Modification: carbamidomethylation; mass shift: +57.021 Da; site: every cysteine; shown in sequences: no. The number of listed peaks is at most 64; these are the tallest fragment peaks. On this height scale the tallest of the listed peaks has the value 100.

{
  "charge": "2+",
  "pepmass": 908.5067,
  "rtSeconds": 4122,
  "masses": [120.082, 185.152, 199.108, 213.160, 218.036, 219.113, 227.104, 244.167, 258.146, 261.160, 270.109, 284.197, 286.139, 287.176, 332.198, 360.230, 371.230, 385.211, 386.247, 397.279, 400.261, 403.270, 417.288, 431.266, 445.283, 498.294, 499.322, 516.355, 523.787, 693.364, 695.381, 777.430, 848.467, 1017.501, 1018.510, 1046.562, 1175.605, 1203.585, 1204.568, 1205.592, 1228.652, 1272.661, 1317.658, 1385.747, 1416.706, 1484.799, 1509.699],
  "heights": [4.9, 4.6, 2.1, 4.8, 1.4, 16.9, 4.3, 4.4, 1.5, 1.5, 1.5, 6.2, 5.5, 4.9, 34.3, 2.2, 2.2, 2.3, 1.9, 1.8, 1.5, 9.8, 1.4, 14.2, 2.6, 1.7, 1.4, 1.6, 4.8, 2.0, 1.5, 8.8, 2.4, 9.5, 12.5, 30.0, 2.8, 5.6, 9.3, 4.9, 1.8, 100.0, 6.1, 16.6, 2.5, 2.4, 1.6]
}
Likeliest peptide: FALVLPEPTAPIGTYAR
Assignment confidence: secure, 99%
Modified residues: none
Elemental formula: C86H134N20O23
Theoretical neutral mass: 1814.9931 Da
Share of listed intensity explained: 73%
Bonds covered: 8 of 16
Protein: Protease, hypothetical (BruAb1_2124, Q57AB4)
Position in protein: 209-225
Precursor neutral mass: 1814.999 Da
Order not shown by the fragments: F1-A2, P8-T9, P11-R17
Peak labels:
m/z 120.082: Imm-F
m/z 199.108: PT internal
m/z 213.160: LV internal
m/z 219.113: b2
m/z 227.104: PE internal
m/z 284.197: ALV internal
m/z 332.198: b3
m/z 397.279: ALVL internal
m/z 403.270: a4
m/z 431.266: b4
m/z 523.787: y10²⁺
m/z 777.430: y7
m/z 848.467: y8
m/z 1046.562: y10
m/z 1175.605: y11
m/z 1272.661: y12
m/z 1385.747: y13
m/z 1484.799: y14

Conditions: Sample from Brucella abortus. Proteins were cut into peptides with trypsin. Run on Q Exactive.